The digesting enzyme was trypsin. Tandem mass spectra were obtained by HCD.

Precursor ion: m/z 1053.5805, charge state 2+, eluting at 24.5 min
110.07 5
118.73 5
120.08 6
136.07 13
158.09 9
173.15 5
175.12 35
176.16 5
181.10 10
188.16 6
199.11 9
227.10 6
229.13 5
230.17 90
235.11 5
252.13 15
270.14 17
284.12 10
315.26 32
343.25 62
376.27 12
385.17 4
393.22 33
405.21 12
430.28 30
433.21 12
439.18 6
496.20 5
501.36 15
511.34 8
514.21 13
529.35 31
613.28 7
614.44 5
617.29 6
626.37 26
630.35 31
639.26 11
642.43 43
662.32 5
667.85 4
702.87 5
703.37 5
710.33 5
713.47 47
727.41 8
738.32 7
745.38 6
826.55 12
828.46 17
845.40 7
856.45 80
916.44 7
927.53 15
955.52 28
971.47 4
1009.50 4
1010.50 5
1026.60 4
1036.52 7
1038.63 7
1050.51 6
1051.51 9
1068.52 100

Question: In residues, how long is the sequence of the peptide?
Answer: Peptide length = 18 residues.

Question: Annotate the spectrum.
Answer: 175.12 (y1), 630.35 (y6), 745.38 (y7), 971.47 (y9), 1068.52 (y10), 343.25 (b1), 430.28 (b2), 529.35 (b3), 642.43 (b4), 713.47 (b5), 826.55 (b6), 1038.63 (b8), 158.09 (y1-NH3), 1050.51 (y10-H2O), 1051.51 (y10-NH3), 511.34 (b3-H2O), 315.26 (a1), 501.36 (a3), 614.44 (a4), 199.11 (internal-PE-CO), 227.10 (internal-PE), 439.18 (internal-DPPE), 639.26 (internal-PPEDAE), 230.17 (whole tag)

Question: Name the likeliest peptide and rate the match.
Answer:
- (+229.16)-LSVLALPDPPEDAEVVGR, 99%

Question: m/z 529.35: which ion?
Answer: mz=529.35; ion=b3; description=the first 3 residues (LSV), charge 1+

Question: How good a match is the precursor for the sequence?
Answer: Theory gives m/z 1053.5858; the error is then -5.1 ppm.

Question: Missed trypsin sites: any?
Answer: No missed sites.

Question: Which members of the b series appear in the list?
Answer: b1, b2, b3, b4, b5, b6 and b8.